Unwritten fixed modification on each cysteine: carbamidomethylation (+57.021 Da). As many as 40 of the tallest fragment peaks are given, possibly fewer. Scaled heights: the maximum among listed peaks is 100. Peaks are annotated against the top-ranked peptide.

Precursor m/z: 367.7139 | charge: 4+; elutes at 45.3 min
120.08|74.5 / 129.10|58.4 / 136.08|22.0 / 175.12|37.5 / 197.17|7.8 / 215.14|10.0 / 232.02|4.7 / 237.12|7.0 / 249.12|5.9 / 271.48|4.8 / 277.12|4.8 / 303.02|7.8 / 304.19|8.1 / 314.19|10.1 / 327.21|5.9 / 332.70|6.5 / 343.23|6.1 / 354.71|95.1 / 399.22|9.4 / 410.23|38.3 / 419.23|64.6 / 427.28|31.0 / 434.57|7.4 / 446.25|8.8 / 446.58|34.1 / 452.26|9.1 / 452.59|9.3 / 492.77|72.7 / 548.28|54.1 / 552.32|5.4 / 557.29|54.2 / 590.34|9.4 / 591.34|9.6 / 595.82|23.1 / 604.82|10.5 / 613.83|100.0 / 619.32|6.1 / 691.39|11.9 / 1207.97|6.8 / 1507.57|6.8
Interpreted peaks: 120.08 is imm. F, 136.08 is imm. Y, 175.12 is y_1, 249.12 is int(EF-CO), 277.12 is int(EF), 304.19 is y_4 2+, 314.19 is y_2-NH3, 354.71 is y_5 2+, 410.23 is y_6-H2O 2+, 419.23 is y_6 2+, 427.28 is y_3-NH3, 452.26 is y_10 3+, 452.59 is y_10 3+ isotope, 492.77 is y_7 2+, 548.28 is y_8-H2O 2+, 557.29 is y_8 2+, 590.34 is y_4-NH3, 604.82 is y_9-H2O 2+, 613.83 is y_9 2+, 691.39 is y_5-NH3
Likeliest peptide: IKLEFETYLRR (prob. 99%)
Elemental formula: C68H110N18O18
Precursor error: +1.3 ppm
Cleavages seen: 8 of 10
Source protein: DNA repair protein complementing XP-C cells (XPC, Q01831)
Order taken from the database: Y8-R10

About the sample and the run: organism=Homo sapiens. Peptides were produced with trypsin as the protease. Fragmentation type: HCD.